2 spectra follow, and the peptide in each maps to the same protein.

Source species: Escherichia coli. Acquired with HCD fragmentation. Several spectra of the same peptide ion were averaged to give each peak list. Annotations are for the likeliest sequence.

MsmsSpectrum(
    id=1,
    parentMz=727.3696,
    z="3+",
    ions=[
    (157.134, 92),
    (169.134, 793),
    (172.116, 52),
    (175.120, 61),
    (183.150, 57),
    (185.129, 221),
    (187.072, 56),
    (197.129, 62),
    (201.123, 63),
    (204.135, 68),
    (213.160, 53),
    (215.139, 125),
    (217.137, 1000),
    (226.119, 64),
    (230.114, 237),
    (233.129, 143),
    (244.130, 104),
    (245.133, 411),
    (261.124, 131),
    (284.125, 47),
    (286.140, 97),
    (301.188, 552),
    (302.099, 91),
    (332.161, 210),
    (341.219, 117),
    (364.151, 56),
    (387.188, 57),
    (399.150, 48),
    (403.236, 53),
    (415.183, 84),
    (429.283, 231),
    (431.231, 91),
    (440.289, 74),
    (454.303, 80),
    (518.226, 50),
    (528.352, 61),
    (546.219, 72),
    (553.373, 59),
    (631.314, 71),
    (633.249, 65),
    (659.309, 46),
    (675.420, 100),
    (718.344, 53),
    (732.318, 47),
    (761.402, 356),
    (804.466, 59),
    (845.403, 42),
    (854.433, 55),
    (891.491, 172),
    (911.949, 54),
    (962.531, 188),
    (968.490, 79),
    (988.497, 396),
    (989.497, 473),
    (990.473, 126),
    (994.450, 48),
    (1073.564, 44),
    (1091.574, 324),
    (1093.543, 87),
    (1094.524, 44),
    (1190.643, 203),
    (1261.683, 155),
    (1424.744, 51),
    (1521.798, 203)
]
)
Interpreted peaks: 187.072 = int. GE | 204.135 = y(2) | 217.137 = a(2) | 233.129 = int. PY-28 | 245.133 = b(2) | 261.124 = int. PY | 284.125 = int. GEP | 286.140 = int. LDG | 301.188 = y(3) | 302.099 = int. DGE | 332.161 = int. PYA | 364.151 = int. SEF | 387.188 = int. VEAS | 399.150 = int. DGEP | 415.183 = int. LDGE | 429.283 = y(4) | 431.231 = int. PYAV | 528.352 = y(5) | 631.314 = a(6) | 659.309 = b(6) | 675.420 = y(6) | 761.402 = y(14)(2+) | 804.466 = y(7) | 854.433 = y(16)(2+) | 891.491 = y(8) | 911.949 = y(17)(2+) | 962.531 = y(9) | 968.490 = y(18)(2+) | 1073.564 = y(10)-18 | 1091.574 = y(10) | 1190.643 = y(11) | 1261.683 = y(12) | 1424.744 = y(13) | 1521.798 = y(14)
Candidate: IMLDGEPYAVEASEFVKPGK
Probability: 99%

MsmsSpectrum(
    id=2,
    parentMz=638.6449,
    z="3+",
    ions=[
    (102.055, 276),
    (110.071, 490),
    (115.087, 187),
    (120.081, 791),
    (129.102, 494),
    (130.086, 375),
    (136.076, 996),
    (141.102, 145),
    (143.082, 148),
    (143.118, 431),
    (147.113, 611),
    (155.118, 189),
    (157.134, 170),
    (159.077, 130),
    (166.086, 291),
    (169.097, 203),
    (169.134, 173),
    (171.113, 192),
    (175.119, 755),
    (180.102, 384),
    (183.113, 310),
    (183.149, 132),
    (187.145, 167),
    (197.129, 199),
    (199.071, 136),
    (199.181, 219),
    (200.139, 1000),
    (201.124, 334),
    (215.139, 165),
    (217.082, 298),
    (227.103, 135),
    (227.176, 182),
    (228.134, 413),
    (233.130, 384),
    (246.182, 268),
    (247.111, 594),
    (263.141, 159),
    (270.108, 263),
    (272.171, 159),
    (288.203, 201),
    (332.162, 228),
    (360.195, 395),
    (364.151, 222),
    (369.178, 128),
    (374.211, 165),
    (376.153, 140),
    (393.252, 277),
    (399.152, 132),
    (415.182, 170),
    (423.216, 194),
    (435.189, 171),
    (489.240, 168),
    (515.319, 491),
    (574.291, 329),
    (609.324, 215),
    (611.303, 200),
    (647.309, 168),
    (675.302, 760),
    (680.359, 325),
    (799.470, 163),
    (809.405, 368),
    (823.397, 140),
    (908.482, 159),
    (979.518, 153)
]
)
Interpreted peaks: 102.055 = imm(E) | 120.081 = imm(F) | 129.102 = y(1)-18 | 130.086 = y(1)-17 | 136.076 = imm(Y) | 147.113 = y(1) | 197.129 = y(3)(2+) | 233.130 = a(2) | 246.182 = y(2) | 332.162 = int. PYA | 364.151 = int. SEF | 374.211 = b(3) | 376.153 = int. M[+15.9949]LD | 393.252 = y(3) | 399.152 = int. DGEP | 415.182 = int. LDGE | 435.189 = int. ASEF | 489.240 = b(4) | 609.324 = y(5) | 611.303 = b(6)-64 | 647.309 = a(6) | 675.302 = b(6) | 680.359 = y(6) | 809.405 = y(7) | 908.482 = y(8) | 979.518 = y(9)
Candidate: IM[+15.9949]LDGEPYAVEASEFVK
Probability: 98%

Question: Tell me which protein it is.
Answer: Elongation factor P (efp, P0A6N4).

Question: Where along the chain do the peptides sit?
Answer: IMLDGEPYAVEASEFVK (15-31), IMLDGEPYAVEASEFVKPGK (15-34).

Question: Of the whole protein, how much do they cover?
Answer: Sequence coverage is 11% (20 of 188 residues).